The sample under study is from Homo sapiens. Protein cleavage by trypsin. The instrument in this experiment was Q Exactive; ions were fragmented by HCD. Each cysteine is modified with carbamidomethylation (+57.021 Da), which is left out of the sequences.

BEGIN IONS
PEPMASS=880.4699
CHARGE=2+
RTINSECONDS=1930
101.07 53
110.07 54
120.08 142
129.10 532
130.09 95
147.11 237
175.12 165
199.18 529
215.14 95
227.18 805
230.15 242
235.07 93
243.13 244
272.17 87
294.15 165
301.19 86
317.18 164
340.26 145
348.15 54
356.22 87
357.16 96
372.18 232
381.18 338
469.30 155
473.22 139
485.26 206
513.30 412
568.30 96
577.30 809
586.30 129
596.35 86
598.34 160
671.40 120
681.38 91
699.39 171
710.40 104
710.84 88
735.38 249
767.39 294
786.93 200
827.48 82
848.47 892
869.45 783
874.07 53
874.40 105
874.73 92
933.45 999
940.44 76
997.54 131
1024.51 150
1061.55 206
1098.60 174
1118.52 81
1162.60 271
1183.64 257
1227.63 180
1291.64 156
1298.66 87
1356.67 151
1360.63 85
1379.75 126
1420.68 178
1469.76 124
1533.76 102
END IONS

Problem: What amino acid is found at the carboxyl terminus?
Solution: K (lysine).

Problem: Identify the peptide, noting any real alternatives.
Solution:
1. LIIEETKPCVPVSM[+15.9949]K: very high

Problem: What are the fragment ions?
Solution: y1 at 147.11 | y2 at 294.15 | y3 at 381.18 | y5 at 577.30 | y8 at 933.45 | y9 at 1061.55 | y10 at 1162.60 | y11 at 1291.64 | y12 at 1420.68 | y12^2 at 710.84 | y13 at 1533.76 | y13^2 at 767.39 | b2 at 227.18 | b3 at 340.26 | b4 at 469.30 | b5 at 598.34 | b6 at 699.39 | b7 at 827.48 | b10 at 1183.64 | b12 at 1379.75 | y1-18 at 129.10 | y1-17 at 130.09 | y2-64 at 230.15 | y3-64 at 317.18 | y5-64 at 513.30 | y8-64 at 869.45 | y9-64 at 997.54 | y10-64 at 1098.60 | y12-64 at 1356.67 | y13-64 at 1469.76 | y13-64^2 at 735.38 | b6-18 at 681.38 | a2 at 199.18 | precursor-64^2 at 848.47 | int(IE-28) at 215.14 | int(SM[+15.9949]) at 235.07 | int(IE) at 243.13 | int(IIE) at 356.22 | int(PCV) at 357.16 | int(IEE) at 372.18 | int(IEET) at 473.22 | int(IIEE) at 485.26

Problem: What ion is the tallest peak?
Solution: m/z 933.45: y8, the last 8 residues (PCVPVSMK), charge 1+.

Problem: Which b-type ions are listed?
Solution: b2, b3, b4, b5, b6, b7, b10 and b12.

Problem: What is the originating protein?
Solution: Ankyrin-3 (ANK3, Q12955), residues 4313 to 4327.

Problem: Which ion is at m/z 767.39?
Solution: The signal at m/z 767.39 corresponds to y13^2, namely the last 13 residues (IEETKPCVPVSMK), charge 2+.